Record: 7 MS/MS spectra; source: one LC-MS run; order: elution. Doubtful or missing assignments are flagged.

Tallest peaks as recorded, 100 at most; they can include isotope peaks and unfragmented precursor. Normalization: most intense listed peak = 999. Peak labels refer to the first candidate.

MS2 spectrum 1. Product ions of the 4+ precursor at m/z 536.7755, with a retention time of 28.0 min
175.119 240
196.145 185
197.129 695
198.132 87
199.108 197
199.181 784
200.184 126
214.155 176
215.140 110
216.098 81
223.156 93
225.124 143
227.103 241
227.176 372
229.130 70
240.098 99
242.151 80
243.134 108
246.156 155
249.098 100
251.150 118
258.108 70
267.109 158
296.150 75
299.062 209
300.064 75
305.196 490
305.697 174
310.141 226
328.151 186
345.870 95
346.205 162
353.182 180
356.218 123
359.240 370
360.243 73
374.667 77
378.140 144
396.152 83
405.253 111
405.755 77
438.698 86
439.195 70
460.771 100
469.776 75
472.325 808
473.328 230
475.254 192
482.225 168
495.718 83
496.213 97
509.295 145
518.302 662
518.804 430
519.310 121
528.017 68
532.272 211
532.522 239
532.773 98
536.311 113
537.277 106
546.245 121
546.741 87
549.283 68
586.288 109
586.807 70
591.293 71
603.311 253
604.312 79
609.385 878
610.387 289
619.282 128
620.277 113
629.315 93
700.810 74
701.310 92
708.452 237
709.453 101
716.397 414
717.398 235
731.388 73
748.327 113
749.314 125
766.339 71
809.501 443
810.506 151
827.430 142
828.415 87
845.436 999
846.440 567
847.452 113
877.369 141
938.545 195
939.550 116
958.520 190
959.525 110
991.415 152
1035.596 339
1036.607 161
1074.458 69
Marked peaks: 175.119 -> y1; 246.156 -> y2; 359.240 -> y3; 472.325 -> y4; 609.385 -> y5; 305.196 -> y5++; 708.452 -> y6; 809.501 -> y7; 405.253 -> y7++; 938.545 -> y8; 469.776 -> y8++; 1035.596 -> y9; 518.302 -> y9++; 345.870 -> y9+++; 242.151 -> b2; 766.339 -> b6; 229.130 -> y2-NH3; 460.771 -> y8-H2O++; 509.295 -> y9-H2O++; 225.124 -> b2-NH3; 353.182 -> b3-H2O; 482.225 -> b4-H2O; 619.282 -> b5-H2O; 748.327 -> b6-H2O; 749.314 -> b6-NH3; 374.667 -> b6-H2O++; 877.369 -> b7-NH3; 438.698 -> b7-H2O++; 991.415 -> b8-NH3; 495.718 -> b8-H2O++; 496.213 -> b8-NH3++; 546.245 -> b9-H2O++; 214.155 -> a2; 532.272 -> parent-H2O++++; 532.522 -> parent-NH3++++; 199.108 -> int. TP; 199.181 -> int. LI-CO; 215.140 -> int. IQ[Deamidated]-CO; 216.098 -> int. NT; 223.156 -> int. HL-CO; 227.103 -> int. PE; 227.176 -> int. LI; 240.098 -> int. EQ-H2O; 243.134 -> int. IQ[Deamidated]; 249.098 -> int. EH-H2O; 251.150 -> int. HL; 258.108 -> int. EQ; 267.109 -> int. EH; 310.141 -> int. TPE-H2O; 328.151 -> int. TPE; 378.140 -> int. Q[Deamidated]EH-H2O; 396.152 -> int. Q[Deamidated]EH; 200.184 -> int. LI-CO isotope; 305.697 -> y5++ isotope; 360.243 -> y3 isotope; 405.755 -> y7++ isotope; 439.195 -> b7-H2O++ isotope; 473.328 -> y4 isotope; 518.804 -> y9++ isotope; 519.310 -> y9++ 2nd isotope; 532.773 -> parent-NH3++++ isotope; 610.387 -> y5 isotope; 709.453 -> y6 isotope; 810.506 -> y7 isotope; 939.550 -> y8 isotope; 1036.607 -> y9 isotope
What it could be:
* QIQ[Deamidated]EHEQNTPETVHLIAR (confidence 80%)
Neutral mass: 2143.073 Da

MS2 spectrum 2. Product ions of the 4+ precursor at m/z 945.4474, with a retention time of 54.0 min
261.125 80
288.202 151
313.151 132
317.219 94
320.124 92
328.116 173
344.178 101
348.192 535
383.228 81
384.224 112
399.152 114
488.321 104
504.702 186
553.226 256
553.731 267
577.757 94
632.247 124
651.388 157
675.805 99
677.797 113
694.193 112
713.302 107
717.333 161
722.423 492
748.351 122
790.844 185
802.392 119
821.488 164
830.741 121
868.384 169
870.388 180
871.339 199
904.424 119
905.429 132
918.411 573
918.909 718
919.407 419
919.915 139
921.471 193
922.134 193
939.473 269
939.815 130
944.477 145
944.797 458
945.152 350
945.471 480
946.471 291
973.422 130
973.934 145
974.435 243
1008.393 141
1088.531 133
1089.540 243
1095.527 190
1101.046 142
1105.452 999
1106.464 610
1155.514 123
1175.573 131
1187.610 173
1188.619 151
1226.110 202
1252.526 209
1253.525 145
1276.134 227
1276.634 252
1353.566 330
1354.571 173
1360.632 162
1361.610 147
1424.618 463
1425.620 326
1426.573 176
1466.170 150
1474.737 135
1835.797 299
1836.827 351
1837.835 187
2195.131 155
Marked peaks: 871.339 -> y7; 1008.393 -> y8; 504.702 -> y8++; 1105.452 -> y9; 553.226 -> y9++; 1252.526 -> y10; 1353.566 -> y11; 1424.618 -> y12; 790.844 -> y14++; 1835.797 -> y17; 918.411 -> y17++; 348.192 -> b3; 973.422 -> y18-H2O++; 313.151 -> int. QPS; 320.124 -> int. GFD; 553.731 -> y9++ isotope; 918.909 -> y17++ isotope; 919.407 -> y17++ 2nd isotope; 919.915 -> y17++ 3rd isotope; 1106.464 -> y9 isotope; 1253.525 -> y10 isotope; 1354.571 -> y11 isotope; 1425.620 -> y12 isotope
What it could be:
* TFVVNTNAPLHSNGFDVQPSAGVATFPHC[Carbamidomethyl]SNYGDR via the M+2 peak (confidence 55%)
* TFVVNTNAPLHSN[Deamidated]GFDVQPSAGVATFPHC[Carbamidomethyl]SNYGDR via the M+1 peak (confidence 30%)
Deamidation and a 13C precursor both add about 1 Da.
Neutral mass: 3777.760 Da (M+2 peak)

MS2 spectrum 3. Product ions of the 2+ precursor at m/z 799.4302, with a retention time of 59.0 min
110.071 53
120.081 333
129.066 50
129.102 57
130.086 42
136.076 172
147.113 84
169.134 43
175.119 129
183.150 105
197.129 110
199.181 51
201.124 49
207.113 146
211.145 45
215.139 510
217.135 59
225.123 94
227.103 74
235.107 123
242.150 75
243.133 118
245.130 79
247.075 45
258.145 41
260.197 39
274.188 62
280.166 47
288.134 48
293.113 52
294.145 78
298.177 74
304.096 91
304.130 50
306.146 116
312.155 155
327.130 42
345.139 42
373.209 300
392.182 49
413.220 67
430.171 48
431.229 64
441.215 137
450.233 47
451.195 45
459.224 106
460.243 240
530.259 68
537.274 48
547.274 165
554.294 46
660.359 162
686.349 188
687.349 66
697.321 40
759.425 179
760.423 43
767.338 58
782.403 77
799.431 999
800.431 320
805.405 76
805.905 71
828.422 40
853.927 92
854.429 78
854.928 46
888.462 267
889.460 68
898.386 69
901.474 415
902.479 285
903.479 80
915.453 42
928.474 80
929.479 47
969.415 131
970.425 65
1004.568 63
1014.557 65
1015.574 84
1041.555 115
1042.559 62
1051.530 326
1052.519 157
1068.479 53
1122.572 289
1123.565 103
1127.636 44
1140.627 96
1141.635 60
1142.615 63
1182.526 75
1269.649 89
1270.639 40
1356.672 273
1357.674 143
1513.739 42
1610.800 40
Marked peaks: 175.119 -> y1; 274.188 -> y2; 686.349 -> y6; 928.474 -> y8; 1041.555 -> y9; 1140.627 -> y10; 345.139 -> b4; 782.403 -> y7-NH3; 327.130 -> b4-H2O; 799.431 -> parent++; 687.349 -> y6 isotope; 929.479 -> y8 isotope; 1042.559 -> y9 isotope; 1141.635 -> y10 isotope
What it could be:
* GESAIVIELPEGEVR (confidence 90%)
Mods: none; Intensity explained: 18%; Neutral mass: 1596.846 Da

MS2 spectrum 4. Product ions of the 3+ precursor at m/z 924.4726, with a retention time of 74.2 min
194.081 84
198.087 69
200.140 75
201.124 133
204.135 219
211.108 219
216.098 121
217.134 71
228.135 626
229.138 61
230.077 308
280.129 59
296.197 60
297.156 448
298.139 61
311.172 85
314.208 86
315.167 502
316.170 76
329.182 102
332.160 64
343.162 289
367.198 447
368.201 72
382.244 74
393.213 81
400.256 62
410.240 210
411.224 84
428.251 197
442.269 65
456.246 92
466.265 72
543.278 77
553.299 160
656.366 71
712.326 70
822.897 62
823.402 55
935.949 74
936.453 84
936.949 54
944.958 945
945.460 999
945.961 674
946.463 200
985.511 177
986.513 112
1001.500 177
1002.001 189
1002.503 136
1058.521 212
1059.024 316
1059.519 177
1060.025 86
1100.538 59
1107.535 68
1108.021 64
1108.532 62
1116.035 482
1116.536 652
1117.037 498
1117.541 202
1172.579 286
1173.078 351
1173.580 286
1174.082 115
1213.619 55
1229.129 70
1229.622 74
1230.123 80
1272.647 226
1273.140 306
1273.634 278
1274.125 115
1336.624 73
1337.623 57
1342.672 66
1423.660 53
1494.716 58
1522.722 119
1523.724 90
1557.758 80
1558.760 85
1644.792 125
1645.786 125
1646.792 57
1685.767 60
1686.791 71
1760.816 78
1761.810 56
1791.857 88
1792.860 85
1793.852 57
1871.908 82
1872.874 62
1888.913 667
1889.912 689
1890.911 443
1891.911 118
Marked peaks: 204.135 -> y2; 367.198 -> y3; 466.265 -> y4; 553.299 -> y5; 985.511 -> y8; 1100.538 -> y9; 1213.619 -> y10; 1342.672 -> y11; 1557.758 -> y13; 1644.792 -> y14; 822.897 -> y14++; 1791.857 -> y15; 1888.913 -> y16; 944.958 -> y16++; 1001.500 -> y17++; 1058.521 -> y18++; 1116.035 -> y19++; 1172.579 -> y20++; 1229.129 -> y21++; 1272.647 -> y22++; 228.135 -> b2; 315.167 -> b3; 428.251 -> b4; 656.366 -> b6; 935.949 -> y16-H2O++; 211.108 -> b2-NH3; 297.156 -> b3-H2O; 298.139 -> b3-NH3; 410.240 -> b4-H2O; 411.224 -> b4-NH3; 200.140 -> a2; 400.256 -> a4; 198.087 -> int. QS-H2O; 201.124 -> int. SL; 216.098 -> int. QS; 230.077 -> int. N[Deamidated]N; 296.197 -> int. SLL-H2O; 311.172 -> int. QSL-H2O; 314.208 -> int. SLL; 329.182 -> int. QSL; 332.160 -> int. PFS; 343.162 -> int. LN[Deamidated]N; 442.269 -> int. QSLL; 456.246 -> int. LLN[Deamidated]N; 229.138 -> b2 isotope; 316.170 -> b3 isotope; 368.201 -> y3 isotope; 823.402 -> y14++ isotope; 936.453 -> y16-H2O++ isotope; 936.949 -> y16-H2O++ 2nd isotope; 945.460 -> y16++ isotope; 945.961 -> y16++ 2nd isotope; 946.463 -> y16++ 3rd isotope; 986.513 -> y8 isotope; 1002.001 -> y17++ isotope; 1002.503 -> y17++ 2nd isotope; 1059.024 -> y18++ isotope; 1059.519 -> y18++ 2nd isotope; 1060.025 -> y18++ 3rd isotope; 1116.536 -> y19++ isotope; 1117.037 -> y19++ 2nd isotope; 1117.541 -> y19++ 3rd isotope; 1173.078 -> y20++ isotope; 1173.580 -> y20++ 2nd isotope; 1174.082 -> y20++ 3rd isotope; 1229.622 -> y21++ isotope; 1230.123 -> y21++ 2nd isotope; 1273.140 -> y22++ isotope; 1273.634 -> y22++ 2nd isotope; 1274.125 -> y22++ 3rd isotope; 1558.760 -> y13 isotope; 1645.786 -> y14 isotope; 1646.792 -> y14 2nd isotope; 1792.860 -> y15 isotope; 1793.852 -> y15 2nd isotope; 1889.912 -> y16 isotope; 1890.911 -> y16 2nd isotope; 1891.911 -> y16 3rd isotope
What it could be:
* VQSLLN[Deamidated]NIPFSSQEIDRFESVYGK (confidence 90%)
* VQSLLNN[Deamidated]IPFSSQEIDRFESVYGK (confidence 5%)
These differ only in where the modification sits.
Mods: deamidation on N6; Intensity explained: 91%; Neutral mass: 2770.396 Da

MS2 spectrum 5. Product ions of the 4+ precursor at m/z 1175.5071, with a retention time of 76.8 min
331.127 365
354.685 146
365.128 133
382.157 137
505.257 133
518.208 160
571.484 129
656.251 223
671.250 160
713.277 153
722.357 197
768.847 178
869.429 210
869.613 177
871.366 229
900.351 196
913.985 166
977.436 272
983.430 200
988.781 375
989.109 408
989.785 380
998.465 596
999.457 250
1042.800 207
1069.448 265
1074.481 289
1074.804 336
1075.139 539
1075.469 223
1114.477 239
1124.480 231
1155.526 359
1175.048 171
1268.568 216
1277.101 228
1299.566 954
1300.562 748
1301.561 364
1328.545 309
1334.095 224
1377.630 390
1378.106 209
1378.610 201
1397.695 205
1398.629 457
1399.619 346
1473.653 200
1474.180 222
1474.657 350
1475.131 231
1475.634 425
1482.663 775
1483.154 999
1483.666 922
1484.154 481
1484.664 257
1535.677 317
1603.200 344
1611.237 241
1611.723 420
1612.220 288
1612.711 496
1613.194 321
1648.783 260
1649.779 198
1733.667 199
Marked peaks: 722.357 -> y6; 869.429 -> y7; 998.465 -> y8; 1299.566 -> y11; 1398.629 -> y12; 1535.677 -> y13; 1648.783 -> y14; 1155.526 -> y20++; 1334.095 -> y23++; 1377.630 -> y24++; 365.128 -> b3; 656.251 -> b5; 713.277 -> b6; 1328.545 -> b11; 1474.657 -> y26-NH3++; 1603.200 -> y28-NH3++; 331.127 -> int. SQD; 671.250 -> int. PC[Carbamidomethyl]PNSD; 1300.562 -> y11 isotope; 1301.561 -> y11 2nd isotope; 1649.779 -> y14 isotope
What it could be:
* FGC[Carbamidomethyl]QYGWVSQDFPC[Carbamidomethyl]PNSDNQNN[Deamidated]EFGVLHVGEDEFGNTFQR via the M+2 peak (confidence 35%)
* FGC[Carbamidomethyl]QYGWVSQDFPC[Carbamidomethyl]PNSDNQN[Deamidated]NEFGVLHVGEDEFGNTFQR via the M+2 peak (confidence 30%)
* FGC[Carbamidomethyl]QYGWVSQDFPC[Carbamidomethyl]PNSDNQNNEFGVLHVGEDEFGNTFQR via the M+3 peak (confidence 15%)
* FGC[Carbamidomethyl]QYGWVSQDFPC[Carbamidomethyl]PNSDN[Deamidated]QNNEFGVLHVGEDEFGNTFQR via the M+2 peak (confidence 5%)
Deamidation and a 13C precursor both add about 1 Da.
Neutral mass: 4697.999 Da (M+2 peak)

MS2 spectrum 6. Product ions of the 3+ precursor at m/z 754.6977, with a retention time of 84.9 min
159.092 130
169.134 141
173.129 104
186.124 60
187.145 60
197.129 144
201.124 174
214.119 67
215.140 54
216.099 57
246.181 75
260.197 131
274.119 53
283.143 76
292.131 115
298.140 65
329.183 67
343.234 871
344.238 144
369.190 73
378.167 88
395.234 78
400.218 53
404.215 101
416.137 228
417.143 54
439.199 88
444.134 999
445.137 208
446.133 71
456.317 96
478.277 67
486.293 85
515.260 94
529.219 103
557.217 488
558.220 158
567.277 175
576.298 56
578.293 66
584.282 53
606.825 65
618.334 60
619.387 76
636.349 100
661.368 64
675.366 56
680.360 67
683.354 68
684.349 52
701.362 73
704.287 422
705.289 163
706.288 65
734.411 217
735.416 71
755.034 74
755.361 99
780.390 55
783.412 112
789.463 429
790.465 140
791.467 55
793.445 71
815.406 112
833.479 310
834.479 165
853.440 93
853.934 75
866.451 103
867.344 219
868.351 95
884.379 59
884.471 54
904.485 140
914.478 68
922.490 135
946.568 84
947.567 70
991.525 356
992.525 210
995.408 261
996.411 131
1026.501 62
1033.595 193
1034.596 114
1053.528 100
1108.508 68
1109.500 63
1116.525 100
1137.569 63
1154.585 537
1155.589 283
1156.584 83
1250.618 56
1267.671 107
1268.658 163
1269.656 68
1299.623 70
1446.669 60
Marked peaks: 260.197 -> y2; 486.293 -> y4; 789.463 -> y6; 395.234 -> y6++; 904.485 -> y7; 991.525 -> y8; 1154.585 -> y9; 1267.671 -> y10; 853.440 -> y13++; 444.134 -> b3; 557.217 -> b4; 704.287 -> b5; 867.344 -> b6; 995.408 -> b7; 1137.569 -> y9-NH3; 416.137 -> a3; 529.219 -> a4; 292.131 -> int. YQ; 439.199 -> int. FYQ; 417.143 -> a3 isotope; 445.137 -> b3 isotope; 558.220 -> b4 isotope; 705.289 -> b5 isotope; 706.288 -> b5 2nd isotope; 790.465 -> y6 isotope; 791.467 -> y6 2nd isotope; 853.934 -> y13++ isotope; 868.351 -> b6 isotope; 992.525 -> y8 isotope; 996.411 -> b7 isotope; 1155.589 -> y9 isotope; 1156.584 -> y9 2nd isotope
What it could be:
* C[Pyro-carbamidomethyl]YHIFYQIYSDFRPELK (confidence 70%)
Neutral mass: 2261.071 Da

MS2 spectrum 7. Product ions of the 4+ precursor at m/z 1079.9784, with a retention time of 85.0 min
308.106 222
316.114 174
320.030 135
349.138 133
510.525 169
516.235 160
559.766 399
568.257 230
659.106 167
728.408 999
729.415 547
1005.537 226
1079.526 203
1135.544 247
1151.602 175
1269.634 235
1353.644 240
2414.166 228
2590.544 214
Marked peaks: 728.408 -> y6; 308.106 -> b2; 316.114 -> int. AED; 729.415 -> y6 isotope
What it could be:
* FC[Carbamidomethyl]IASNGAVNTLLSAEDVLSC[Carbamidomethyl]C[Carbamidomethyl]SNC[Carbamidomethyl]GYGC[Carbamidomethyl]EGGYPINAWK via the M+2 peak (confidence 50%)
Neutral mass: 4315.884 Da (M+2 peak)

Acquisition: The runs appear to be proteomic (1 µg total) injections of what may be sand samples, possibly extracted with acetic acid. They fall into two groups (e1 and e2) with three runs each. Protein digestion was performed with trypsin. The spectra were recorded with HCD fragmentation.